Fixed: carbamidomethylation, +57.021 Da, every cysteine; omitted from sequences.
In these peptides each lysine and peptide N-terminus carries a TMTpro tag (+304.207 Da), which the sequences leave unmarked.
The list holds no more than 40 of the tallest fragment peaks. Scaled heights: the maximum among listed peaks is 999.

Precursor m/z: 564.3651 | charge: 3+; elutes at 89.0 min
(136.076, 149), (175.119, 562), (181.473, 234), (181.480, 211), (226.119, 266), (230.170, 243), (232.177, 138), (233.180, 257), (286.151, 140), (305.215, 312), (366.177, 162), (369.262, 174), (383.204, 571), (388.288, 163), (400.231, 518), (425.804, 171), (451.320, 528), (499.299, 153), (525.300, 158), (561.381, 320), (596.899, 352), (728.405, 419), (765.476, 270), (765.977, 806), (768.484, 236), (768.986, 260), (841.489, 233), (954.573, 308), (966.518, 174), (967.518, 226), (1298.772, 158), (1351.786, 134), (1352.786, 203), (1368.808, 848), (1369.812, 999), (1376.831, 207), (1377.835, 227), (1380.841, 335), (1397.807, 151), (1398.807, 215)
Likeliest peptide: KLIGTAVPQR
Match confidence: confident
Modifications: only the fixed ones | Molecular formula: C64[13C]14H137N17[15N]4O19 | Precursor mass error: -0.9 ppm | Backbone bonds with an ion: 7 of 9
Identified fragments:
m/z 175.119: y1+
m/z 286.151: y2-NH3+
m/z 305.215: whole tag
m/z 369.262: b1++
m/z 383.204: y3-NH3+
m/z 400.231: y3+
m/z 425.804: b2++
m/z 499.299: y4+
m/z 561.381: b5++
m/z 596.899: b6++
m/z 728.405: y7+
m/z 841.489: y8+
m/z 954.573: y9+

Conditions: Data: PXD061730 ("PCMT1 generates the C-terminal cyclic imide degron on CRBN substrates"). Species in the dataset: Homo sapiens and Mus musculus. Sample conditions: run type: fraction series; material: hippocampus; tmt channels: wild type and Crbn knockout mice (4 each); fraction: 14. Peptides were generated by digestion with trypsin. For these measurements the instrument was Orbitrap Eclipse and fragmentation was done by HCD.